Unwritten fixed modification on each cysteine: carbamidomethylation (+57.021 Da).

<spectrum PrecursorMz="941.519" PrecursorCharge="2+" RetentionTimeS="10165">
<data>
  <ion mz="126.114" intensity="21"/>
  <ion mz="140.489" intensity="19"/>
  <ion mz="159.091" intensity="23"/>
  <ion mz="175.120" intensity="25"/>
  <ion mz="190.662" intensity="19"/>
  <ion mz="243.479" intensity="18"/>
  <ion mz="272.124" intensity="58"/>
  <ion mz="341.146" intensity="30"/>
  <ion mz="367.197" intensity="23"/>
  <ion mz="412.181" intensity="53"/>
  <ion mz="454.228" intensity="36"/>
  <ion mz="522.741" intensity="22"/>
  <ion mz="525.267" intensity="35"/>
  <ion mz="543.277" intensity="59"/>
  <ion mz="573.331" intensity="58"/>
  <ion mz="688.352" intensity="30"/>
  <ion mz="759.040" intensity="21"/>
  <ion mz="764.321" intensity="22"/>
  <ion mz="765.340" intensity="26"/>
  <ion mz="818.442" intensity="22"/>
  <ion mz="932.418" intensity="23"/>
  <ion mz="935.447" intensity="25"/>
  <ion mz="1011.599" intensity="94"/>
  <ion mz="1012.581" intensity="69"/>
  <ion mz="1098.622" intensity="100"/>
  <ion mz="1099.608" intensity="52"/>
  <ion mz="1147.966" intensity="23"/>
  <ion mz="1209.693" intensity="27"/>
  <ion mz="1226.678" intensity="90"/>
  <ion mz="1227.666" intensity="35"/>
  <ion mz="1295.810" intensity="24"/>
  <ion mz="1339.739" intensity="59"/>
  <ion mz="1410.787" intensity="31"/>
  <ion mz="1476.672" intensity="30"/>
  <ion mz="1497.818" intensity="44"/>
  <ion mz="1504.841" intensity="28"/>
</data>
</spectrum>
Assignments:
| m/z | ion |
|---|---|
| 175.120 | y1 |
| 573.331 | y5 |
| 688.352 | y6 |
| 1011.599 | y9 |
| 1098.622 | y10 |
| 1226.678 | y11 |
| 1339.739 | y12 |
| 1410.787 | y13 |
| 1497.818 | y14 |
| 272.124 | b3 |
| 543.277 | b6 |
| 367.197 | b4-H2O |
| 454.228 | b5-H2O |
| 525.267 | b6-H2O |
Ranked matches:
1. EAALSAIQSPLLDVGIER (almost certain, 99%)
Chemical formula: C82H140N22O28 | Monoisotopic mass: 1881.0207 Da | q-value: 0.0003 | Measured neutral mass: 1881.023 Da

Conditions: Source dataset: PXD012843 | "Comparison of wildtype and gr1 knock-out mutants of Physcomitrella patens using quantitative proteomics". Source organism: Physcomitrium patens. Sample conditions: material: protonema; treatment: high light; time: 1 h; mixed genotypes: wild type background (plastid roGFP2 sensor line) and gr1 knockout. Peptides were generated by digestion with trypsin. Peptides were fragmented with HCD and the spectra were recorded on Q Exactive.